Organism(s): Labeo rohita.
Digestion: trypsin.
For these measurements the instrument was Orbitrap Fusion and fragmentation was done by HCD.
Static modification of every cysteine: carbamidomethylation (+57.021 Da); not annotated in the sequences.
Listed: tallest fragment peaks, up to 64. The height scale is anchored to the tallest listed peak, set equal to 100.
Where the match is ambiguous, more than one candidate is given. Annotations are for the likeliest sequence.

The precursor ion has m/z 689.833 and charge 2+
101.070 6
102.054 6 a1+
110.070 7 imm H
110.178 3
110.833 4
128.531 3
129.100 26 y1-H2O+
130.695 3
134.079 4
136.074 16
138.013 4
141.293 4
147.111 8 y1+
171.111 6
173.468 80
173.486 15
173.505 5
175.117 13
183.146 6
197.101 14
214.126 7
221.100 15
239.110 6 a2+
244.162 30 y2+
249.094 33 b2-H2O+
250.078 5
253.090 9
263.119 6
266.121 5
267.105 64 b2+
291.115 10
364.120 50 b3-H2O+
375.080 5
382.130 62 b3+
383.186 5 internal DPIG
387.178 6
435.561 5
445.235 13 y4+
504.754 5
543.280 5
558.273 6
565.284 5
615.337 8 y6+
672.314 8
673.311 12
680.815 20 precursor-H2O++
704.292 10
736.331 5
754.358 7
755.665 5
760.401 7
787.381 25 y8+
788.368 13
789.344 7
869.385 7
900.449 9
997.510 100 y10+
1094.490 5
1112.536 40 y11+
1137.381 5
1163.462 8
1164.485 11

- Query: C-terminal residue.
  Lysine [K].

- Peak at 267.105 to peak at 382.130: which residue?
  A residue mass of 115.027, that of aspartate (D), matches the observed gap of 115.025.

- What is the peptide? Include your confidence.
  EHDPIGDAVSNPK
Match probability: 0.99
Other candidates: none found